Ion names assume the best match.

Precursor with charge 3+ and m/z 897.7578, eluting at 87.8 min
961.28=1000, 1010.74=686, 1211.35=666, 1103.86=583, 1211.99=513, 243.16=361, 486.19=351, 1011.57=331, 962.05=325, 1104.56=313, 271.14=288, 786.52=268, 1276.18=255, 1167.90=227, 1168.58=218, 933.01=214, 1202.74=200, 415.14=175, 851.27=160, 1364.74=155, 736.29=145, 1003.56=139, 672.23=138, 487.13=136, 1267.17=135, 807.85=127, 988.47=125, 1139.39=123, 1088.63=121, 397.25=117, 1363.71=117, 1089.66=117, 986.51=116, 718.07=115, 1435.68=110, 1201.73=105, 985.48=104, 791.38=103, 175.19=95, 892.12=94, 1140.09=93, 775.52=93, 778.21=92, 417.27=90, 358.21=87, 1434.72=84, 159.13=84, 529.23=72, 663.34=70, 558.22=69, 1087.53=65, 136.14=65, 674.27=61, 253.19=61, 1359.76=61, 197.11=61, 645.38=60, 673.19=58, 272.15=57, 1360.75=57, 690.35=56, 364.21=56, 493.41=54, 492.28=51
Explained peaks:
159.13,immonium W
175.19,y1
243.16,a2
253.19,b2-H2O
271.14,b2
358.21,b3
415.14,b4
417.27,y3
486.19,b5
487.13,b5 13C
493.41,y8^2
645.38,y5-H2O
663.34,y5
672.23,b6
673.19,b6 13C
718.07,y12^2
736.29,y18^3
786.52,y13^2
791.38,y6
807.85,y21^3
961.28,y16^2
985.48,y8
1010.74,y17^2
1088.63,b19^2
1103.86,y18^2
1139.39,y19^2
1167.90,y20^2
1211.35,y21^2
1363.71,y11
1434.72,y12
Proposed peptide: [Acetyl]-VESGAWVGYEHASYQGHQFVLER
Probability correct: 0.90
Modified residues: acetylation on the N-terminus
Elemental formula: C122H171N33O37
Theoretical neutral mass: 2690.2514 Da
Error: +0.1 ppm
Bond coverage: 15 of 22
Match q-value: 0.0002
From protein: Beta-crystallin A4 (cryba4, Q52JI7)
Position in protein: 49-71
Observed mass: 2690.252 Da
Order not shown by the fragments: V1-E2, G8-E10, S13-Q15, G16-H17, L21-E22

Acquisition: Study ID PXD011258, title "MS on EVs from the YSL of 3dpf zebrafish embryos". Origin (species): Danio rerio. The study characterises extracellular vesicles (exosomes) in zebrafish using CD63-pHluorin as a marker. EVs from cultured zebrafish fibroblasts were profiled first. Then EVs from dissociated 3 dpf embryos expressing CD63-pHluorin in the yolk syncytial layer were enriched by GFP-trap and compared with a background pull-down from non-expressing control embryos. Embryos dissociated with collagenase I; exosomes isolated from supernatant by ultracentrifugation; GFP-trap enrichment; nanoLC C18 100 min gradient on Orbitrap Fusion, HCD with ion trap MS2. The sample: material: extracellular vesicles. Proteins were subjected to digestion with trypsin. MS/MS on LTQ Orbitrap, fragmentation by HCD. Fragment masses are of low resolution, good to about 0.5 m/z.